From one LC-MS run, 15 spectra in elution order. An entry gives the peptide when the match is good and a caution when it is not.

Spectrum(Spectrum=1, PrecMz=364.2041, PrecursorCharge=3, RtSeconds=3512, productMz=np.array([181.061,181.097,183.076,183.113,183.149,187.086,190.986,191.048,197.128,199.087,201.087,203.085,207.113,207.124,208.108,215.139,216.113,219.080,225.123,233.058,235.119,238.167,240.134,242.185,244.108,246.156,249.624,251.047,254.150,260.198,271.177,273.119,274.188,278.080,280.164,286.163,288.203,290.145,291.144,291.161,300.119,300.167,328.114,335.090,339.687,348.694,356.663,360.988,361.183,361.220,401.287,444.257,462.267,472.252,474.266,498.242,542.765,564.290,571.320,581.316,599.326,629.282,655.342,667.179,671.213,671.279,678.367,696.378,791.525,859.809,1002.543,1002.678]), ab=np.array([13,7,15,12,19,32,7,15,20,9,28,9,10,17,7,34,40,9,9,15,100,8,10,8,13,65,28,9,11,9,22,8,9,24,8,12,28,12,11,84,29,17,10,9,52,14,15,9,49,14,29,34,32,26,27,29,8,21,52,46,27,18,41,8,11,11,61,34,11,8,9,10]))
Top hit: none found

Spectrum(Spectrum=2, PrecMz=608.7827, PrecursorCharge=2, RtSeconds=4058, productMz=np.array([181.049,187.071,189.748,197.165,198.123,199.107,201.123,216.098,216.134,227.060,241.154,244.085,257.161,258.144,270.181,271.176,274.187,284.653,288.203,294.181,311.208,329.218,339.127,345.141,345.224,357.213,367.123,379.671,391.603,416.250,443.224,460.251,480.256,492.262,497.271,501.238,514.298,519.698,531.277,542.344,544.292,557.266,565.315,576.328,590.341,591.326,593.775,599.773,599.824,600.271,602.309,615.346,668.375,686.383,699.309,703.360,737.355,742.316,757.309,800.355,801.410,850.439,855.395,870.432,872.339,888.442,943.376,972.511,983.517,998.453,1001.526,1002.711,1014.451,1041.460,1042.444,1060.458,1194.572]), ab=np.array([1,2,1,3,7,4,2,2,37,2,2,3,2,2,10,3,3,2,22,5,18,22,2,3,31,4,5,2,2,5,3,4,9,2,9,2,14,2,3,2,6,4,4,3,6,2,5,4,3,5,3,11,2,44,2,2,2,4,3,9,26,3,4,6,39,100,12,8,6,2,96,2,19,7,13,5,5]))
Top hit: SAGELYNDAVR and a sodium ion in place of a proton (+21.982 Da), position not fixed by the fragments
Match probability: 0.90
Assigned peaks:
- y2, 274.187
- y3, 345.224
- y4, 460.251
- y6, 737.355
- y7, 850.439
- y8++, 501.238
- b3, 216.098
- b4, 367.123
- b7, 757.309
- b8, 872.339
- b9, 943.376
- b10, 1042.444
- y2-NH3, 257.161
- y4-NH3, 443.224
- y5-NH3, 557.266
- y9-NH3, 1041.460
- a4, 339.127
- a10, 1014.451
- prec-H2O++, 599.773
- prec-NH3++, 600.271

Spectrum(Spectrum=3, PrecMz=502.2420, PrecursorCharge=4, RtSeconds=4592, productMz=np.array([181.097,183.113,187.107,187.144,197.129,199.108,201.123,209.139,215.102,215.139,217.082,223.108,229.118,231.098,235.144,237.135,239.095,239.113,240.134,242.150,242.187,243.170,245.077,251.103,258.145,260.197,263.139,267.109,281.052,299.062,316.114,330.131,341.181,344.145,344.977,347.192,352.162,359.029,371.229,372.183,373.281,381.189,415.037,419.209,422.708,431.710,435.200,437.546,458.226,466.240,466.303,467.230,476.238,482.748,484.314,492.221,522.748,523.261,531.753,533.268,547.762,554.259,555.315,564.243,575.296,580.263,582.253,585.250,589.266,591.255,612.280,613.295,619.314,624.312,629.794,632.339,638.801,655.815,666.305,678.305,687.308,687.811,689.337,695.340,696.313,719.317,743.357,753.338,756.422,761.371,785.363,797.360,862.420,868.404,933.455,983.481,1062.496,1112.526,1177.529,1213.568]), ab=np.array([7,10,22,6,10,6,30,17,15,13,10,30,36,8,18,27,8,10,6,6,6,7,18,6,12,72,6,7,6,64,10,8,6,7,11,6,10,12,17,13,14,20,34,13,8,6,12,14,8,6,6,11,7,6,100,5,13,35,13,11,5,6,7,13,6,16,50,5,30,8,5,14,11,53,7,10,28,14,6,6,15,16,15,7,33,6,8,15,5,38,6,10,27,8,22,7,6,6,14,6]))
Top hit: HVDTEIPTEEQIHEAEK as its M+1 isotope
Match probability: 0.99
Cleavages seen: 10 of 16
Assigned peaks:
- y3, 347.192
- y4, 476.238
- y5, 613.295
- y8, 983.481
- y9, 1112.526
- y10, 1213.568
- y11++, 655.815
- y11+++, 437.546
- b2, 237.135
- b3, 352.162
- b5, 582.253
- b6, 695.340
- y2-H2O, 258.145
- y4-H2O, 458.226
- y7-NH3++, 419.209
- y9-H2O++, 547.762
- b4-H2O, 435.200
- b5-H2O, 564.243
- a2, 209.139
- a5, 554.259

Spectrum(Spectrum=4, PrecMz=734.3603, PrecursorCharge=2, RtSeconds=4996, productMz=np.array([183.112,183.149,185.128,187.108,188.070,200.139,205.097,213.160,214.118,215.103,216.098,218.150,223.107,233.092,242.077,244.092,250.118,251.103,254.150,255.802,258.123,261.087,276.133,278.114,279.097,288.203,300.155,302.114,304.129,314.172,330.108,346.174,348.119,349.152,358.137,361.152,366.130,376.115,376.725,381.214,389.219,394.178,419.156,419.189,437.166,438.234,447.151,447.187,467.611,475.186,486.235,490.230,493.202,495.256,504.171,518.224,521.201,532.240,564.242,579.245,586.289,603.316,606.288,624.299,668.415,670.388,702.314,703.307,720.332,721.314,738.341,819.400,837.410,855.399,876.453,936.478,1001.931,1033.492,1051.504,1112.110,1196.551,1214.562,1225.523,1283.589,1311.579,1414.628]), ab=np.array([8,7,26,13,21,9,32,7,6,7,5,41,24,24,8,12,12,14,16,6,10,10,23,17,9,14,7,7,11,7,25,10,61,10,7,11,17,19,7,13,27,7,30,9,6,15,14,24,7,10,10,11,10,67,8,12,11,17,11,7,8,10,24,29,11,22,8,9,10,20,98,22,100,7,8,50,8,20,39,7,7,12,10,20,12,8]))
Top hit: LAS[Dehydrated]YDVVNEGGYAK
Match probability: 0.60
Other possibilities: LASYD[Dehydrated]VVNEGGYAK [0.30]
Assigned peaks, assuming the first:
- y2, 218.150
- y3, 381.214
- y4, 438.234
- y5, 495.256
- y6, 624.299
- y7, 738.341
- y8, 837.410
- y9, 936.478
- y10, 1051.504
- y11, 1214.562
- y12, 1283.589
- b2, 185.128
- b3, 254.150
- b5, 532.240
- y2-H2O, 200.139
- y6-H2O, 606.288
- y7-H2O, 720.332
- y7-NH3, 721.314
- y8-H2O, 819.400
- y10-H2O, 1033.492
- y11-H2O, 1196.551
- int DV-CO, 187.108
- int S[Dehydrated]Y-CO, 205.097
- int VN, 214.118
- int DV, 215.103
- int NE-CO, 216.098
- int S[Dehydrated]Y, 233.092
- int NE, 244.092
- int YD-CO, 251.103
- int GGY, 278.114
- int YD, 279.097
- int AS[Dehydrated]Y, 304.129
- int DVV, 314.172
- int S[Dehydrated]YD-H2O, 330.108
- int S[Dehydrated]YD, 348.119
- int GGYA, 349.152
- int NEGG, 358.137
- int AS[Dehydrated]YD, 419.156
- int S[Dehydrated]YDV, 447.187

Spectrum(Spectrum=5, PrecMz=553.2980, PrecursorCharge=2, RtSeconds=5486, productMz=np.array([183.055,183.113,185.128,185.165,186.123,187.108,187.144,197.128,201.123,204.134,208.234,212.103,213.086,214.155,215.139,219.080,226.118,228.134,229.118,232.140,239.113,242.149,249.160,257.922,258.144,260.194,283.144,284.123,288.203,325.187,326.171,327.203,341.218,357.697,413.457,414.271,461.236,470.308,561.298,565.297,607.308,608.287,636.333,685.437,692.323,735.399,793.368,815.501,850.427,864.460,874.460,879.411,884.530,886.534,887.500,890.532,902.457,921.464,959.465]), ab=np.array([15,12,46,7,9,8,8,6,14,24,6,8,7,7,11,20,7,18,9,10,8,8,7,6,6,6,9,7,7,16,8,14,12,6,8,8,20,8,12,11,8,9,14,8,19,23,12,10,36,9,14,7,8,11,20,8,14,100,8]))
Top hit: ALADVAEPLGK with a sodium ion in place of a proton (+21.982 Da); the site is not settled
Match probability: 0.90
Assigned peaks:
- y2, 204.134
- y4, 414.271
- y5, 565.297
- y6, 636.333
- y7, 735.399
- y8, 850.427
- y9, 921.464
- y9++, 461.236
- b2, 185.128
- b7, 692.323
- b9, 902.457
- y2-H2O, 186.123
- y2-NH3, 187.108
- a9, 874.460

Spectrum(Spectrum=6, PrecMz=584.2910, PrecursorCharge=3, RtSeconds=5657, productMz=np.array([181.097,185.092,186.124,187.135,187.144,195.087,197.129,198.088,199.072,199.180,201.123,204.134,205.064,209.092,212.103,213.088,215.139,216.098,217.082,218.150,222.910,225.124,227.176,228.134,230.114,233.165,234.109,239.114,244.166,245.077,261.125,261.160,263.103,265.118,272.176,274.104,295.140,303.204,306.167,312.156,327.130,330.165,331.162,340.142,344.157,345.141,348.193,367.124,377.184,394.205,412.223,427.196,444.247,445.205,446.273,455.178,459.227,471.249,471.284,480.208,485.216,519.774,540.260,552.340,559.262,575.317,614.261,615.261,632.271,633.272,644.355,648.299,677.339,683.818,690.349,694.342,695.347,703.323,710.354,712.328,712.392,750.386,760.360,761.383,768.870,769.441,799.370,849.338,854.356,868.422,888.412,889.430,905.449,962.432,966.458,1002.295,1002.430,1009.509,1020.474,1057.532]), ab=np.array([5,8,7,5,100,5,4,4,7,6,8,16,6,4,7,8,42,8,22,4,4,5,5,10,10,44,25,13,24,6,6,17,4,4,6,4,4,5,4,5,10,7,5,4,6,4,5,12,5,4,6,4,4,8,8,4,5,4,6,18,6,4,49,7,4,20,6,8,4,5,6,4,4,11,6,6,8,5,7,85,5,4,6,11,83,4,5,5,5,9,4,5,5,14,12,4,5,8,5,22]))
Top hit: TLIGATDPAQADEGTIR + a sodium ion in place of a proton (+21.982 Da) (site open)
Match probability: 0.90
Assigned peaks:
- y4, 446.273
- y5, 575.317
- y6, 690.349
- y7, 761.383
- y10, 1057.532
- y12++, 648.299
- y13++, 683.818
- y14++, 712.328
- y15++, 768.870
- b2, 215.139
- b7, 694.342
- y3-H2O++, 186.124
- y14-H2O++, 703.323
- y15-NH3++, 760.360
- b2-H2O, 197.129
- a2, 187.144
- int GAT-H2O, 212.103
- int GAT, 230.114
- int GATD[Cation:Na], 367.124

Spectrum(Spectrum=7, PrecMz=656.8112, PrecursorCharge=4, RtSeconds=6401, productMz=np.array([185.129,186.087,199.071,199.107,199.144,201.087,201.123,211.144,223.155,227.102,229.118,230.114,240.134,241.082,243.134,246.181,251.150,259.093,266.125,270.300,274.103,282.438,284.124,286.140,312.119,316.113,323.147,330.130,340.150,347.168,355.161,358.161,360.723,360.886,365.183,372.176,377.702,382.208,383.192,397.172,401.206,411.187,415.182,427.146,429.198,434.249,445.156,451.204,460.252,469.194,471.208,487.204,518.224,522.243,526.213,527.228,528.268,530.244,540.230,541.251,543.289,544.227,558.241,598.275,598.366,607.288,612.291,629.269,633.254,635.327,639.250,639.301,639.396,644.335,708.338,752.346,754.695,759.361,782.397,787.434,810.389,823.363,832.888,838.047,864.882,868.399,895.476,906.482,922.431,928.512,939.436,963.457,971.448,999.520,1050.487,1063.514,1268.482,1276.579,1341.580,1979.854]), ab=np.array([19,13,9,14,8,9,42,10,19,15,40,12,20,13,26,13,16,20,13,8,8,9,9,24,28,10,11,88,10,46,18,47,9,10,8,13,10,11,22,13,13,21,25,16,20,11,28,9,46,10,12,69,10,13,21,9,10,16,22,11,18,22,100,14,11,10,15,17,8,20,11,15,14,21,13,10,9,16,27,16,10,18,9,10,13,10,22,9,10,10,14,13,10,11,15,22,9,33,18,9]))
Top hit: LANAHQFIMEKPEQYDTM[Oxidation]IGDR as its M+1 isotope
Match probability: 0.90
Cleavages seen: 9 of 21
Assigned peaks:
- y3, 347.168
- y4, 460.252
- y5, 607.288
- y6, 708.338
- y7, 823.363
- y14++, 864.882
- b2, 185.129
- b6, 635.327
- b7, 782.397
- b8, 895.476
- b16+++, 639.301
- y5-CH4SO, 543.289
- y6-CH4SO, 644.335
- y7-CH4SO, 759.361
- y8-CH4SO, 922.431
- y9-CH4SO, 1050.487
- y11-CH4SO, 1276.579
- y14-CH4SO++, 832.888
- b7-NH3++, 383.192

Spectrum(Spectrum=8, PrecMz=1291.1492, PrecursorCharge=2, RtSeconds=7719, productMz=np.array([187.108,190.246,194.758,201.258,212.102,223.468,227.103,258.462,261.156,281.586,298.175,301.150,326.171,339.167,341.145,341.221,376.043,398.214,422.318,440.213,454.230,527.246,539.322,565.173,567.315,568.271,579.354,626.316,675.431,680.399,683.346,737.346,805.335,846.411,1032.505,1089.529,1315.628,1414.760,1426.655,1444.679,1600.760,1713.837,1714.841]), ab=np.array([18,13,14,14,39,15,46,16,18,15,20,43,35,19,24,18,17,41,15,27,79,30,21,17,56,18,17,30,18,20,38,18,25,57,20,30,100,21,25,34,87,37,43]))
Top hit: SVNPEVQIIGVEPEGSVYGDLHGGK as its M+1 isotope
Match probability: 0.95
Cleavages seen: 14 of 24
Assigned peaks:
- y3, 261.156
- y4, 398.214
- y7, 683.346
- y8, 846.411
- y10, 1032.505
- y11, 1089.529
- y13, 1315.628
- y14, 1444.679
- y16, 1600.760
- y17, 1713.837
- b2, 187.108
- b3, 301.150
- b5, 527.246
- b6, 626.316
- y14-H2O, 1426.655
- b7-NH3, 737.346
- int NP, 212.102
- int PE, 227.103
- int PEV, 326.171
- int NPE, 341.145
- int VQI, 341.221
- int VNPE, 440.213
- int PEVQ, 454.230
- int PEVQI, 567.315
- int PEVQII, 680.399
- y17 isotope, 1714.841

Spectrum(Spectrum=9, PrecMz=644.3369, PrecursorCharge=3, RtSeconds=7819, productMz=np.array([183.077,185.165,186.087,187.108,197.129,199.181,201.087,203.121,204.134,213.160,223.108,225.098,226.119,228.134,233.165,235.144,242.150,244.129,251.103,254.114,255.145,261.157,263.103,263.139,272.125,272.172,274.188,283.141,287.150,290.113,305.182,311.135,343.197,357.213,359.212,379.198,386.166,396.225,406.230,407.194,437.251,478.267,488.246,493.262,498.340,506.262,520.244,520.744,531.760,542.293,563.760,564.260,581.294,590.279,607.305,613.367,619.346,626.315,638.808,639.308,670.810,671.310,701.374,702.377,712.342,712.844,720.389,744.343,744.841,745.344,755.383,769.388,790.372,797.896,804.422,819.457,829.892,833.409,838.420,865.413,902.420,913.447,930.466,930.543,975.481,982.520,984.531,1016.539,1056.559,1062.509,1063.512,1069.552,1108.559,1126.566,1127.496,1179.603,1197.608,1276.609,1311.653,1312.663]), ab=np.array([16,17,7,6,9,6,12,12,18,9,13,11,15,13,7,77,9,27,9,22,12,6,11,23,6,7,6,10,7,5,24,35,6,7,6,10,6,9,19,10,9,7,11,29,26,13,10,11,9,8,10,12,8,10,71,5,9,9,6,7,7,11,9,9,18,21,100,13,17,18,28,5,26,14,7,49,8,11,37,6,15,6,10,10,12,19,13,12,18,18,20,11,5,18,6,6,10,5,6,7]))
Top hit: VYSGVLNAGSYVLNSTTGK as its M+1 isotope
Match probability: 0.99
Cleavages seen: 15 of 18
Assigned peaks:
- y2, 204.134
- y3, 305.182
- y4, 406.230
- y5, 493.262
- y6, 607.305
- y7, 720.389
- y8, 819.457
- y9, 982.520
- y10, 1069.552
- y11, 1126.566
- y12, 1197.608
- y13, 1311.653
- b2, 263.139
- b4, 407.194
- b5, 506.262
- b6, 619.346
- b8, 804.422
- y2-NH3, 187.108
- y6-NH3, 590.279
- y7-H2O, 702.377
- y11-H2O, 1108.559
- y12-H2O, 1179.603
- b5-H2O, 488.246
- b10-H2O, 930.466
- a2, 235.144
- a4, 379.198
- a5, 478.267
- int SGV-H2O, 226.119
- int SGV, 244.129
- int SGVL, 357.213
- y13 isotope, 1312.663

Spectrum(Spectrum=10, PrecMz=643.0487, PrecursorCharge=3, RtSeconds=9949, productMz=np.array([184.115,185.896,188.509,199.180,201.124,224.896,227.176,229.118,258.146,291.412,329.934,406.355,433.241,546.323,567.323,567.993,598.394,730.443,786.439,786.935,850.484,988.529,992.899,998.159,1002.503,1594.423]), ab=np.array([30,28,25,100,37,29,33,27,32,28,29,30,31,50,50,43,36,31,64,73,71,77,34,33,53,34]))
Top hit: ILKGGVEKIEEALLGTQK as its M+1 isotope
Match probability: 0.90
Cleavages seen: 6 of 17
Assigned peaks:
- y4, 433.241
- y5, 546.323
- y7, 730.443
- y9, 988.529
- y15++, 786.439
- y16++, 850.484
- y16+++, 567.323
- b2, 227.176
- y2-NH3, 258.146
- a2, 199.180
- int VE-CO, 201.124
- int VE, 229.118
- y15++ isotope, 786.935

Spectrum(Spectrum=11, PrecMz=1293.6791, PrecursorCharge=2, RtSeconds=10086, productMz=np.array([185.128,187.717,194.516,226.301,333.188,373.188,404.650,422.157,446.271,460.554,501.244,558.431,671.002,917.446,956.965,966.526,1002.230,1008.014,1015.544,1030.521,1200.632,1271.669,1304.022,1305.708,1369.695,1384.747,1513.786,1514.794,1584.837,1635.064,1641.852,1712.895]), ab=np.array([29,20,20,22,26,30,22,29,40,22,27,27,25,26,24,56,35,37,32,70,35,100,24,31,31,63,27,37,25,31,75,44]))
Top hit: ALASQTPGFAGAEIANAANEAALLASR as its M+1 isotope
Match probability: 0.90
Cleavages seen: 10 of 26
Assigned peaks:
- y3, 333.188
- y4, 446.271
- y10, 1015.544
- y12, 1200.632
- y13, 1271.669
- y14, 1384.747
- y15, 1513.786
- y16, 1584.837
- y18, 1712.895
- b2, 185.128
- int PGFA, 373.188
- int PGFAGA, 501.244
- y15 isotope, 1514.794

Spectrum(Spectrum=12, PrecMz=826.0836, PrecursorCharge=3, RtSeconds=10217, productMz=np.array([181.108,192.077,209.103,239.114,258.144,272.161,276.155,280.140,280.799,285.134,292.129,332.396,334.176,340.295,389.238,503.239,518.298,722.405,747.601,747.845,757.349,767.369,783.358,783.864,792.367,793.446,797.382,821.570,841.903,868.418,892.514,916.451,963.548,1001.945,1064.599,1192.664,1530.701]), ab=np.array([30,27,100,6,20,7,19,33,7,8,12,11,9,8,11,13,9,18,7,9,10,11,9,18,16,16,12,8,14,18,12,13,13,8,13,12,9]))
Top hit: AHASTEGITHFMQTAVAGYLIEK as its M+1 isotope
Match probability: 0.99
Cleavages seen: 13 of 22
Assigned peaks:
- y2, 276.155
- y3, 389.238
- y6, 722.405
- y7, 793.446
- y8, 892.514
- y9, 963.548
- y10, 1064.599
- y11, 1192.664
- b2, 209.103
- b3, 280.140
- b8, 767.369
- b9, 868.418
- b10++, 503.239
- b15++, 792.367
- b16++, 841.903
- y2-H2O, 258.144
- b14-H2O++, 747.845
- b15-H2O++, 783.358
- a2, 181.108
- int TH, 239.114
- int GIT, 272.161
- int HF, 285.134
- int AGY, 292.129
- int GYL, 334.176
- b15-H2O++ isotope, 783.864

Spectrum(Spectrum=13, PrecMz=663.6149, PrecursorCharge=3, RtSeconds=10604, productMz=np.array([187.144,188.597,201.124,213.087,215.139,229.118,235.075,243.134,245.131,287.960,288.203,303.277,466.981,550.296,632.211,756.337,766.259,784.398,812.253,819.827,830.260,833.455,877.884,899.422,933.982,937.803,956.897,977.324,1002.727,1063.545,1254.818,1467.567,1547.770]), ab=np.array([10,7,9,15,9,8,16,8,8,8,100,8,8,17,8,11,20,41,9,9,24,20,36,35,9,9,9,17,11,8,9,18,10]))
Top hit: SM[Oxidation]NESQDFLDSFFDLR, carrying a sodium ion in place of a proton (+21.982 Da) at an undetermined site
Match probability: 0.90
Assigned peaks:
- y2, 288.203
- y4, 550.296
- y6, 784.398
- y7, 899.422
- y12++, 756.337
- y14++, 877.884
- b2, 235.075
- b7, 830.260
- b8, 977.324
- b7-CH4SO, 766.259
- b7-H2O, 812.253
- int LD-CO, 201.124
- int LD, 229.118

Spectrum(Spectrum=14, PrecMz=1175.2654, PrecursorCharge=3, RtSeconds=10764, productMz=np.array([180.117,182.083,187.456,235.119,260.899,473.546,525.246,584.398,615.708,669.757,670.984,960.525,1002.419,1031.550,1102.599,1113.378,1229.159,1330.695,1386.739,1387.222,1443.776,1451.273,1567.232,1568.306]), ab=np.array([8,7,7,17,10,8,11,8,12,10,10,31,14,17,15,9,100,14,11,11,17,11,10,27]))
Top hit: TASQPHELSDPLNRFWSIGGNIAAPIFNGGSLR as its M+1 isotope
Match probability: 0.85
Cleavages seen: 9 of 32
Assigned peaks:
- y9, 960.525
- y10, 1031.550
- y11, 1102.599
- y14, 1386.739
- y15, 1443.776
- y23++, 1229.159
- y27++, 1451.273
- y29++, 1568.306
- b26++, 1387.222
- int PH, 235.119

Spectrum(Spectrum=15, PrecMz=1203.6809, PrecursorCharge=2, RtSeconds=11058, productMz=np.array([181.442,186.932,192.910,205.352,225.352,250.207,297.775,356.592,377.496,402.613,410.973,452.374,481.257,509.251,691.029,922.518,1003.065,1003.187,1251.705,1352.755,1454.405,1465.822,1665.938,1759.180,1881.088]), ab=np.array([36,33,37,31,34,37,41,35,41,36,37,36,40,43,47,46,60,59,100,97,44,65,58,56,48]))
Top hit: QLFHLTSLITPNLPEAAILTGR as its M+1 isotope
Match probability: 0.60
Assigned peaks:
- y13, 1352.755
- y14, 1465.822
- y16, 1665.938
- b11, 1251.705
- b4-NH3, 509.251
- b8-H2O, 922.518

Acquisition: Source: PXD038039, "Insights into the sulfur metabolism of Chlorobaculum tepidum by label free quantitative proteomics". Sample organism: Chlorobaculum tepidum TLS. The sample: material: whole cell lysate; time: 40 hours post incubation. The sample was digested using trypsin. Fragmentation: HCD.